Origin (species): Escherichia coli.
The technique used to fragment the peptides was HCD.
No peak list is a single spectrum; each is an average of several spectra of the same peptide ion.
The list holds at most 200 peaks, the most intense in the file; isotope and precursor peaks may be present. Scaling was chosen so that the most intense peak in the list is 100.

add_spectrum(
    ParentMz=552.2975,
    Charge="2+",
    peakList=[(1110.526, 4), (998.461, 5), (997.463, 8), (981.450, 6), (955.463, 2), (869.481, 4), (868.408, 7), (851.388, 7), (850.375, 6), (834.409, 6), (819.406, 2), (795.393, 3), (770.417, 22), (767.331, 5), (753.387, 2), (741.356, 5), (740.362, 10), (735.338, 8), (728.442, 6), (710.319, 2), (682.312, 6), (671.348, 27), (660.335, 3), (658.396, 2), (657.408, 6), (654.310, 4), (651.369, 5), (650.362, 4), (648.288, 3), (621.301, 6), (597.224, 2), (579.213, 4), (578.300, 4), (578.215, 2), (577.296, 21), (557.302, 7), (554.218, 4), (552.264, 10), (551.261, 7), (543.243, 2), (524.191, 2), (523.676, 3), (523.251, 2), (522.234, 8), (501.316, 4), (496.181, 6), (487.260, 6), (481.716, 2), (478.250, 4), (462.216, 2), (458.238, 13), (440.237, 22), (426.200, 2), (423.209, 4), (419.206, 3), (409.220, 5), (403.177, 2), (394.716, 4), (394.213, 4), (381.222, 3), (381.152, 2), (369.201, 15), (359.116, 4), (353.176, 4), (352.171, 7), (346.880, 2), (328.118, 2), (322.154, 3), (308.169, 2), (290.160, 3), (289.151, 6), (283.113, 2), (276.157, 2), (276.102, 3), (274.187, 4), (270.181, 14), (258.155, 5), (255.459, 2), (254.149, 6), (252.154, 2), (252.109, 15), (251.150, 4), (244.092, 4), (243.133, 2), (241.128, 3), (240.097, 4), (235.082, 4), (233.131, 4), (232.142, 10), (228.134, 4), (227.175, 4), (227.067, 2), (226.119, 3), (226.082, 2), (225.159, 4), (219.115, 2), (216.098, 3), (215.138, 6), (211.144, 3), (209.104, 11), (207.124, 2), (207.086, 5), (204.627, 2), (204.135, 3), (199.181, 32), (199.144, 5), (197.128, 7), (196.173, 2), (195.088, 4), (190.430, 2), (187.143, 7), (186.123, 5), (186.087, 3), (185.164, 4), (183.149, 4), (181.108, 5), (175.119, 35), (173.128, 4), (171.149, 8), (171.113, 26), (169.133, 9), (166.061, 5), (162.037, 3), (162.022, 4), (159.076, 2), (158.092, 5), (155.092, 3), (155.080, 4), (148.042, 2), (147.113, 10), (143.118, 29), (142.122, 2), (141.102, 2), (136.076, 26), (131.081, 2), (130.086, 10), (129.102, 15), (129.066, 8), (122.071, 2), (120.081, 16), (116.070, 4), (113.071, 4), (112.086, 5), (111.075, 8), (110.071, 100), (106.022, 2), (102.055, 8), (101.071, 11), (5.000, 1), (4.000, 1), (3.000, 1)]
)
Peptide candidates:
* GIVVNVAEM[+15.9949]R, 99%
Modified residues: oxidation on M9
Calculated monoisotopic mass: 1102.5805 Da
Intensity explained: 23%
Bond coverage: 7 of 9
Protein match: Probable L,D-transpeptidase ErfK/SrfK (erfK, P39176)
Protein positions: 97-106
Protein's organism: Escherichia coli
Fragment ions: 102.055 imm E, 112.086 imm R-NH3, 143.118 a2, 158.092 y1-NH3, 171.113 b2, 175.119 y1, 258.155 y2-CH4SO, 270.181 b3, 322.154 y2, 458.238 y8-H2O++, 522.234 y4, 557.302 y5-CH4SO, 621.301 y5, 671.348 y6-CH4SO, 735.338 y6, 770.417 y7-CH4SO, 834.409 y7, 869.481 y8-CH4SO